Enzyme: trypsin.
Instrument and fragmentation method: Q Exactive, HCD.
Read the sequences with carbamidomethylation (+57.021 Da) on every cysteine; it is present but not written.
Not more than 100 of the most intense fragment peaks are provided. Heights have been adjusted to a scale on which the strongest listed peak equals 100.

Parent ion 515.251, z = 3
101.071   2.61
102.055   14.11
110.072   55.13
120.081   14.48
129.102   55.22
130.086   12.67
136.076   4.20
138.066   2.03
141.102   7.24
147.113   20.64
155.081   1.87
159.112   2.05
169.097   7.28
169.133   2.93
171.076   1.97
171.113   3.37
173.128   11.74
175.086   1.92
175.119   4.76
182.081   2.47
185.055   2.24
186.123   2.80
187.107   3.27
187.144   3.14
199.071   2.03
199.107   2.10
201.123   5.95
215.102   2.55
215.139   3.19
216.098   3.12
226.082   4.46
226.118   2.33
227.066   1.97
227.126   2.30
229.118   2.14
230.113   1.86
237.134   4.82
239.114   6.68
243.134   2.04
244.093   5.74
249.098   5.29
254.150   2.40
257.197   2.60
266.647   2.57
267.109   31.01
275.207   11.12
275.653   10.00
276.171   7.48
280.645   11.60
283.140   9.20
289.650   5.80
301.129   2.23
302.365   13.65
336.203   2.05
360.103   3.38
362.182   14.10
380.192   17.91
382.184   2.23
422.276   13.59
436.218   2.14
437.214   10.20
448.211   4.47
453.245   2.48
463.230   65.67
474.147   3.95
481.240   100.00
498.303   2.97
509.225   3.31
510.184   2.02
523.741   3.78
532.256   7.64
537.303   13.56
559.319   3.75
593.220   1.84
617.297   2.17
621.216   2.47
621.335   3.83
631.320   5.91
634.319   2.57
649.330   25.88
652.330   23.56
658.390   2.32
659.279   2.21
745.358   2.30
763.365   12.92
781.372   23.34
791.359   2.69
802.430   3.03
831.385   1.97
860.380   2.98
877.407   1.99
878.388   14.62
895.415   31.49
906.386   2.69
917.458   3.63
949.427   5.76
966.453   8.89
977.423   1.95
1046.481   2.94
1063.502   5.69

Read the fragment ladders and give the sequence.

Precursor m/z = 515.251, charge = 3+, neutral mass = 1542.731 Da.

y-ion ladder, read starting at the C-terminus, from H2O plus a proton (19.018):
y1 147.113: +128.095 = K
y2 275.207: +128.094 = K
y3 422.276: +147.069 = F
y4 537.303: +115.027 = D
y5 652.330: +115.027 = D
y6 781.372: +129.042 = E
y7 895.415: +114.043 = N
y8 966.453: +71.038 = A
y9 1063.502: +97.049 = P
The last y ion falls 480.24 short of MH+, which corresponds to an open gap

b series (read from the N-terminus; start 1.007, a proton):
b2 267.109: +266.102 = a gap that may be E + H (this step gives no order)
b3 380.192: +113.083 = L/I
b4 481.240: +101.048 = T
b6 649.330: +168.090 = a gap that may be A + P (this step gives no order)

Sequence with mass gaps: [266.102 Da]LTPANEDDFKK. L = Leu or Ile.

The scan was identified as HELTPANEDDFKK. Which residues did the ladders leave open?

266.102 = HE (calculated 266.102)
Total: 1542.731 Da calculated, 1542.731 Da from the precursor.

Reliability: 99%
Annotation: Imm-E at 102.055, Imm-H at 110.072, Imm-F at 120.081, y1-H2O at 129.102, y1-NH3 at 130.086, int(PA-CO) at 141.102, y1 at 147.113, int(PA) at 169.097, int(TP-CO) at 171.113, int(LT-CO) at 187.144, int(TP) at 199.107, int(LT) at 215.139, int(NE-CO) at 216.098, int(NE-H2O) at 226.082, a2 at 239.114, int(EL) at 243.134, int(NE) at 244.093, b2-H2O at 249.098, y2-H2O at 257.197, b2 at 267.109, y2 at 275.207, int(FK) at 276.171, b5-H2O++ at 280.645, int(PAN) at 283.140, b5++ at 289.650, int(EDD) at 360.103, b3-H2O at 362.182, b3 at 380.192, y3 at 422.276, y7++ at 448.211, a4 at 453.245, b4-H2O at 463.230, int(NEDD) at 474.147, b4 at 481.240, y9-NH3++ at 523.741, y9++ at 532.256, y4 at 537.303, a6 at 621.335, b6-H2O at 631.320, y5-H2O at 634.319, b6 at 649.330, y5 at 652.330, b7-H2O at 745.358, y6 at 781.372, y7-H2O at 877.407, y7-NH3 at 878.388, y7 at 895.415, y8-NH3 at 949.427, y8 at 966.453, y9-NH3 at 1046.481, y9 at 1063.502